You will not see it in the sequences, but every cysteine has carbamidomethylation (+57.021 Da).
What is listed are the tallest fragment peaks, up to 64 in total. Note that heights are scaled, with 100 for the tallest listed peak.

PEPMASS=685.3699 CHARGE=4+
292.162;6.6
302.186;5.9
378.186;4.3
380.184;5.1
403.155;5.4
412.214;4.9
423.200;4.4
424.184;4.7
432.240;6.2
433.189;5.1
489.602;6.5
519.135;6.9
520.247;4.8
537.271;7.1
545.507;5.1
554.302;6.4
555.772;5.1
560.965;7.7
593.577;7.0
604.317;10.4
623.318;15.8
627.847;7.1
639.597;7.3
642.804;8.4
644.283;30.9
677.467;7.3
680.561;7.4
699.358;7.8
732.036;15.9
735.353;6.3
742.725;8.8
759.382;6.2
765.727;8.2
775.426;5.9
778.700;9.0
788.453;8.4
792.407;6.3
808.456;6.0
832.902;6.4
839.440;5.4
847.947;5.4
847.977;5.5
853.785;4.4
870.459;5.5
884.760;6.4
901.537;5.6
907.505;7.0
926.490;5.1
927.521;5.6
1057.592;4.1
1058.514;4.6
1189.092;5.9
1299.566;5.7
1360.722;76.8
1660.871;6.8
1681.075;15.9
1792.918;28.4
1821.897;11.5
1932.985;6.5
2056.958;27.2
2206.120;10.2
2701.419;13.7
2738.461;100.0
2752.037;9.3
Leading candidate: QGTHITVVAHSRPVGHCLEAAAVLSK - 60%
Neutral mass: 2737.450 Da
Ions assigned:
- 788.453: y8
- 901.537: y9 +L
- 847.947: y16²⁺
- 537.271: b5
- 907.505: b9
- 839.440: b16²⁺
- 520.247: b5-NH3
- 1660.871: b16-NH3
- 1932.985: b18-H2O

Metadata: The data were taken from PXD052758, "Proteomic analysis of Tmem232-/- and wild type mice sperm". Organism(s): Mus musculus. Sperm lysed in 8 M urea with protease inhibitors, sonicated, BCA-quantified, trypsin-digested, TMT-labelled; UPLC coupled to timsTOF Pro; MaxQuant search against UniProt mouse. Recorded for this sample: material: sperm from caudal epididymis; time: 8 weeks old; multiplexed genotypes: Tmem232 knockout and wild type. Digestion: trypsin. Acquisition was done on timsTOF Pro. The peak lists were processed by MaxQuant, which moves fragments of known charge to their 1+ m/z.